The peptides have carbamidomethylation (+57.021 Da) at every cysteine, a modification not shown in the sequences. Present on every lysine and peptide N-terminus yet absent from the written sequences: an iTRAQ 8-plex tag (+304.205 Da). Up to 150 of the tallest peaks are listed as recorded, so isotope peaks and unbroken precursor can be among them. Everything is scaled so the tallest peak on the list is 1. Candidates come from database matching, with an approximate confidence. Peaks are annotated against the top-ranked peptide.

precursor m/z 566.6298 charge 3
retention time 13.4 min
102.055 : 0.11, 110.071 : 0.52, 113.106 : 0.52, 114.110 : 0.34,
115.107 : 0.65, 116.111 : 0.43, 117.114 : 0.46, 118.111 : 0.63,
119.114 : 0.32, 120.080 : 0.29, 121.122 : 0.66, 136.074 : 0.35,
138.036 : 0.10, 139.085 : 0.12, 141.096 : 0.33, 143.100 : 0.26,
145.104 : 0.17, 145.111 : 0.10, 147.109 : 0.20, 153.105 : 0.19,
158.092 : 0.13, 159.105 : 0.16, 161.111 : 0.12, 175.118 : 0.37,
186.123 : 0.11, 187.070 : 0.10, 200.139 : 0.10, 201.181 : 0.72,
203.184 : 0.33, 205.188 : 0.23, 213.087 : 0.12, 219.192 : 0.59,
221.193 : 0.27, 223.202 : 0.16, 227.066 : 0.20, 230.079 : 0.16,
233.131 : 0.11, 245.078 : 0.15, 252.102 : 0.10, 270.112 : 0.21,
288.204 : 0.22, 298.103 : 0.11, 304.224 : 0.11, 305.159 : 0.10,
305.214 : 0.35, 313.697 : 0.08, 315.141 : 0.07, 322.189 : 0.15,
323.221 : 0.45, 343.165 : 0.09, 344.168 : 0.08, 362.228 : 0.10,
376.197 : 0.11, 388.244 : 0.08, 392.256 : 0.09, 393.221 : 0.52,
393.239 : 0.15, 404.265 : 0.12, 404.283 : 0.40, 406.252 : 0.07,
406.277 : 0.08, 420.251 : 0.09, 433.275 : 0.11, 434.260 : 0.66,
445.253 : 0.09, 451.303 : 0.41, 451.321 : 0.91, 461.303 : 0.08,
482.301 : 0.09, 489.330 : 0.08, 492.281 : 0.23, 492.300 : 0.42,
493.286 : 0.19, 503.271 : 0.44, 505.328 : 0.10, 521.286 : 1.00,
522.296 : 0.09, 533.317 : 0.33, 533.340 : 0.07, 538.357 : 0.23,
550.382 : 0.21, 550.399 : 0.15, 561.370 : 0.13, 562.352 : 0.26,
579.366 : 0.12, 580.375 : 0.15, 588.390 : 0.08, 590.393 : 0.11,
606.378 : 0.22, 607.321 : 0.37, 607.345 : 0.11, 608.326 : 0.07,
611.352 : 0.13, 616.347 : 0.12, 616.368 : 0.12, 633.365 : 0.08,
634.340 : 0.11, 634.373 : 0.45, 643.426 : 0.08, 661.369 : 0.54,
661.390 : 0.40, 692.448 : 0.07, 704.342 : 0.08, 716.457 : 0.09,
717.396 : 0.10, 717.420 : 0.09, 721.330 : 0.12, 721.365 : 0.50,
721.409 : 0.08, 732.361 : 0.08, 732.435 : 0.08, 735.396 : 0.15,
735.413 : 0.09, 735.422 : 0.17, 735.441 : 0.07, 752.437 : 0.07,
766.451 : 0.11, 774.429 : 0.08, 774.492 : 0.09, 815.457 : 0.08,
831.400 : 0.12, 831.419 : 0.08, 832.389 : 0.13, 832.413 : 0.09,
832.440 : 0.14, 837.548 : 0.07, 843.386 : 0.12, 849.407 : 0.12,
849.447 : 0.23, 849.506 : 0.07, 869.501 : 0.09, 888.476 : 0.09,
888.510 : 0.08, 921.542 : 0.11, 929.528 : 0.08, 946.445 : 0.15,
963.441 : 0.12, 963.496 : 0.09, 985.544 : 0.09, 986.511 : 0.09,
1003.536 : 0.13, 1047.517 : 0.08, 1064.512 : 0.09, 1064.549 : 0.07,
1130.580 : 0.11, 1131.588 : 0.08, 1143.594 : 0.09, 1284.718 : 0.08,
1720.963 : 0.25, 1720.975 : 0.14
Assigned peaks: [(175.118, "y1 +R"), (322.189, "y2 +F"), (393.221, "y3 +A"), (492.300, "y4 +V"), (607.321, "y5 +D"), (721.365, "y6 +N"), (849.407, "y7 +Q"), (1064.512, "y9 +TN"), (434.260, "b1 +E"), (521.286, "b2 +S"), (634.373, "b3 +I"), (735.422, "b4 +T"), (849.447, "b5 +N"), (158.092, "y1-NH3"), (305.159, "y2-NH3"), (376.197, "y3-NH3"), (704.342, "y6-NH3"), (831.400, "y7-H2O"), (832.389, "y7-NH3"), (946.445, "y8-NH3"), (503.271, "b2-H2O"), (616.368, "b3-H2O"), (717.420, "b4-H2O"), (832.440, "b5-NH3"), (606.378, "a3"), (102.055, "imm(E)"), (305.214, "intact tag"), (113.106, "reporter ion"), (114.110, "reporter ion"), (115.107, "reporter ion"), (116.111, "reporter ion"), (117.114, "reporter ion"), (118.111, "reporter ion"), (119.114, "reporter ion"), (121.122, "reporter ion"), (608.326, "y5 13C")]
Leading candidate: ESITNQNDVAFR
Match confidence: very strong, 99%
Chemical formula: C65[13C]7H116N21[15N]O25
Share of listed intensity explained: 38%
Bonds covered: 11 of 11
From protein: Protein kinase domain-containing protein (Ahy_A07g034302, A0A445CBV1)
Residues: 5-16
Precursor neutral mass: 1696.868 Da

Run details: This one is from Arachis hypogaea. Sample details: run type: fraction series; material: shell; extract: high-pH reversed-phase peptide fraction; itraq channels: mixed treatment conditions. The enzyme used for digestion was trypsin. These spectra were measured on TripleTOF 5600.